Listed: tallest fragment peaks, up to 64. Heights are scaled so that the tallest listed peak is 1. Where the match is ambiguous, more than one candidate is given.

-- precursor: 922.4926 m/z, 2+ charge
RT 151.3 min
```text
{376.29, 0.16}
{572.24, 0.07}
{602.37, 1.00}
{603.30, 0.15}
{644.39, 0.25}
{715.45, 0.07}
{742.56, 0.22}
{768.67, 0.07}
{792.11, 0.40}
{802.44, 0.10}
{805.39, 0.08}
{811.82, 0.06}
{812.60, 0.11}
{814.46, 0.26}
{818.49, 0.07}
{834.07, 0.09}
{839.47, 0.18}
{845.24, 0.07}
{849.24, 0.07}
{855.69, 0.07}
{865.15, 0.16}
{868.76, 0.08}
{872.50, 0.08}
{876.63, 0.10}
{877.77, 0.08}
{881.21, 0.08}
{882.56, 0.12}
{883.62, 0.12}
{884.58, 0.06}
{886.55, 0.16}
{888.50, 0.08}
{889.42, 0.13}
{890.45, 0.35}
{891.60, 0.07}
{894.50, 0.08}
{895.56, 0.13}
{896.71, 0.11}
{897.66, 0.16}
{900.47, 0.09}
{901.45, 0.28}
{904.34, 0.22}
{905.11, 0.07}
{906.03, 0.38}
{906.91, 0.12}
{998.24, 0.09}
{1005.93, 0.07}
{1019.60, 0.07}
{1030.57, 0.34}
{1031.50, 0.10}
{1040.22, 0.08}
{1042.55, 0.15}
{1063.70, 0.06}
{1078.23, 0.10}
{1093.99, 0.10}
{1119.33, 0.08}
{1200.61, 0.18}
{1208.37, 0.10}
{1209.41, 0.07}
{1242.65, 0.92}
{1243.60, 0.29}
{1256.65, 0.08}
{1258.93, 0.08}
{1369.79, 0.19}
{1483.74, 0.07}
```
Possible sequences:
1. [TMT6plex]-LWDASVEPDPEK[TMT6plex] | 0.99
Calculated mass: 1842.9769 Da
Precursor error: -3.4 ppm
Intensity explained: 45%
Bond coverage: 7 of 11
Protein: NADH dehydrogenase [ubiquinone] 1 beta subcomplex subunit 7 (Ndufb7, Q9CR61)
Residues: 10-21
Observed mass: 1842.971 Da
Termini: one end was not made by the enzyme
Annotation:
  602.37 y3
  1242.65 b9
  1030.57 b7
  1243.60 b9 13C
  901.45 b6
  814.46 y5
  644.39 b3
  742.56 y11-H2O(2+)
  1200.61 y9
  376.29 y1
  1042.55 y7
  603.30 y3 13C
  802.44 b5
  1031.50 b7 13C
  1483.74 y11-H2O
  715.45 b4

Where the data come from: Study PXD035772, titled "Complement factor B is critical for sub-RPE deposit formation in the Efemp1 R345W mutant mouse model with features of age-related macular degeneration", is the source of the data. Organism(s): Mus musculus. Proteolysis was carried out with trypsin. Fragment spectra were generated by CID and measured on Orbitrap Fusion Lumos. Fragments were measured at unit resolution, so match them within 0.5 m/z.